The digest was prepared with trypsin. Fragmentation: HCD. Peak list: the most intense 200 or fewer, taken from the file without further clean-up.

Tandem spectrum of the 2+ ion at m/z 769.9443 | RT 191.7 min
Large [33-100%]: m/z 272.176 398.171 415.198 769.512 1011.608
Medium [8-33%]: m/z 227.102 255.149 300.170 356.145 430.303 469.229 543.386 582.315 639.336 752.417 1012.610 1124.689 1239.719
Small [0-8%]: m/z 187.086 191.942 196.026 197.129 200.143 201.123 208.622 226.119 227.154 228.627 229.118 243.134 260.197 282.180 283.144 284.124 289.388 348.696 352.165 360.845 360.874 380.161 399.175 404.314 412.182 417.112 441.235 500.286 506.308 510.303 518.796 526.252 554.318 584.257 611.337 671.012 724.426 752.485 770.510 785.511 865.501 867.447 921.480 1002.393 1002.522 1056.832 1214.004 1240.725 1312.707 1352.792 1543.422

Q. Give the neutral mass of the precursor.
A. Taking the proton mass 1.00728 off the m/z and then multiplying by 2 gives 1537.874 Da.

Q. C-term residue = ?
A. K, that is, lysine.

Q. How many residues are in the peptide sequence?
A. Number of residues: 13.

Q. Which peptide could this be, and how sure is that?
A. WIDIPEEILGILK
Confidence: 0.99

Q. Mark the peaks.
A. int. ID-CO (201.123), int. PE (227.102), int. ID (229.118), int. EI (243.134), y2 (260.197), a2 (272.176), b2 (300.170), int. PEE (356.145), b3 (415.198), y4 (430.303), int. IPEE (469.229), y9++ (506.308), y5 (543.386), int. PEEIL (582.315), int. PEEILG (639.336), y7 (785.511), y9 (1011.608), y9 M+1 (1012.610), y10 (1124.689), y11 (1239.719), y11 M+1 (1240.725), y12 (1352.792)

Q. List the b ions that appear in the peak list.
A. b2 and b3.

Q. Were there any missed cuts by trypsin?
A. No missed cleavages.